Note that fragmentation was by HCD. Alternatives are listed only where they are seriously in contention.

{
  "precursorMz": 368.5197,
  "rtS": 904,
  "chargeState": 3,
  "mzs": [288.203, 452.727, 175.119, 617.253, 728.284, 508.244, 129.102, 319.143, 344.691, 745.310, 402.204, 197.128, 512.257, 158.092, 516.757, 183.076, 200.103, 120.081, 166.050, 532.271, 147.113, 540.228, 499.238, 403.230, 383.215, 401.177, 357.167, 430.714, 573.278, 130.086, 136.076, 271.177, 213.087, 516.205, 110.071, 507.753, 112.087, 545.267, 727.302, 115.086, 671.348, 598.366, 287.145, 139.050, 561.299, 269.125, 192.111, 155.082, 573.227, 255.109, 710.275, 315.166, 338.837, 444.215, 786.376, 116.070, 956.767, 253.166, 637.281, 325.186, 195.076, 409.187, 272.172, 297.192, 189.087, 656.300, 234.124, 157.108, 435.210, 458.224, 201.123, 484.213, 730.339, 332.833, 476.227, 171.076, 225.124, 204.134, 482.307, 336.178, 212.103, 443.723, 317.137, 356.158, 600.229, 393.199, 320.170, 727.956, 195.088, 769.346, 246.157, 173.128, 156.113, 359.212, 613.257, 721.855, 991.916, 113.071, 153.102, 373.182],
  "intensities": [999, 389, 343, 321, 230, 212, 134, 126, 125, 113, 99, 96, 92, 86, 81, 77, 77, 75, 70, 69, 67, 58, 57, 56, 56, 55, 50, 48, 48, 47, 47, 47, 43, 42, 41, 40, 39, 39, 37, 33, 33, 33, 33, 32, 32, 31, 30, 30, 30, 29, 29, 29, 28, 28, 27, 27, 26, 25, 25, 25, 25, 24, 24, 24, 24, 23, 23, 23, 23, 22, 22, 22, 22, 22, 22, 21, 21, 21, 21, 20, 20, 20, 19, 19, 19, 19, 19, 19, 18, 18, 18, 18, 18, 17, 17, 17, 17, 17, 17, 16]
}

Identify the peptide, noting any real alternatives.
- AQTDREDLR (confidence 0.99)

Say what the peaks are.
112.087 → Imm-R-NH3
157.108 → y1-H2O
158.092 → y1-NH3
175.119 → y1
183.076 → b2-NH3
200.103 → b2
271.177 → y2-NH3
288.203 → y2
336.178 → y5-NH3^2
344.691 → y5^2
373.182 → internal-TDR
393.199 → y6-H2O^2
401.177 → internal-DRE
402.204 → y6^2
403.230 → y3
443.723 → y7-H2O^2
444.215 → y7-NH3^2
452.727 → y7^2
507.753 → y8-H2O^2
508.244 → y8-NH3^2
516.205 → internal-DRED
516.757 → y8^2
532.271 → y4
671.348 → y5-NH3
786.376 → y6-NH3

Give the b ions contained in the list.
b2.